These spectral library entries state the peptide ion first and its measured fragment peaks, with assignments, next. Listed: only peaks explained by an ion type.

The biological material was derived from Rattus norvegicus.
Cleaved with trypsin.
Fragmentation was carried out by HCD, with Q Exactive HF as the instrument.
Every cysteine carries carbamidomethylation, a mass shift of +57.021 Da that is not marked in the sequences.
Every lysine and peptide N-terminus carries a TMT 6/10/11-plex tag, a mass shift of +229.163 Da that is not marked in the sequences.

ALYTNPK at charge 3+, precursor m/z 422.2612
(136.076,26.1) (immonium Y)
(230.171,100.0) (cleaved tag)
(237.168,15.5) (y2++)
(285.676,22.6) (y3-NH3++)
(301.208,10.9) (b1)
(376.276,38.2) (y1)
(414.292,26.2) (b2)
(473.330,36.2) (y2)
(570.346,56.0) (y3-NH3)
(577.357,17.6) (b3)
Certainty: 95%

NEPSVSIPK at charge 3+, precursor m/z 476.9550
(230.171,71.0) (cleaved tag)
(237.168,22.5) (y2++)
(376.276,73.3) (y1)
(473.258,20.0) (b2)
(473.329,100.0) (y2)
(639.329,12.3) (b4-H2O)
(657.343,17.9) (b4)
(825.430,28.1) (b6-H2O)
(843.444,19.6) (b6)
Certainty: 99%

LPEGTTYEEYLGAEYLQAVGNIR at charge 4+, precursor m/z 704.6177
(102.056,9.5) (immonium E)
(136.076,100.0) (immonium Y)
(175.119,6.6) (y1)
(230.171,9.1) (cleaved tag)
(258.109,8.7) (int. GAE)
(259.092,9.5) (int. EE)
(265.119,8.7) (int. TY)
(293.114,15.8) (int. YE)
(343.255,17.3) (b1)
(422.156,8.1) (int. YEE)
(459.269,40.0) (y4)
(558.338,30.5) (y5)
(569.352,8.5) (b3)
(626.375,6.9) (b4)
(629.375,42.2) (y6)
(709.412,6.4) (b5-H2O)
(727.421,14.9) (b5)
(740.408,9.5) (y7-NH3)
(757.432,39.9) (y7)
(810.459,18.4) (b6-H2O)
(828.469,29.2) (b6)
(870.519,15.5) (y8)
(991.532,10.9) (b7)
(1033.587,13.7) (y9)
(1120.574,7.8) (b8)
(1162.629,6.4) (y10)
(1249.613,18.8) (b9)
(1290.681,10.1) (y12)
Certainty: 99%

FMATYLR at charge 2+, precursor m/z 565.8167
(112.087,13.2) (immonium R-NH3)
(120.081,35.3) (immonium F)
(136.076,37.3) (immonium Y)
(158.093,18.0) (y1-NH3)
(175.119,100.0) (y1)
(230.171,94.4) (cleaved tag)
(271.177,9.5) (y2-NH3)
(377.234,10.4) (b1)
(579.322,9.2) (b3)
(662.355,8.5) (b4-H2O)
(680.365,23.2) (b4)
(754.389,9.6) (y6)
(843.426,15.4) (b5)
(956.508,8.2) (b6)
Certainty: 99%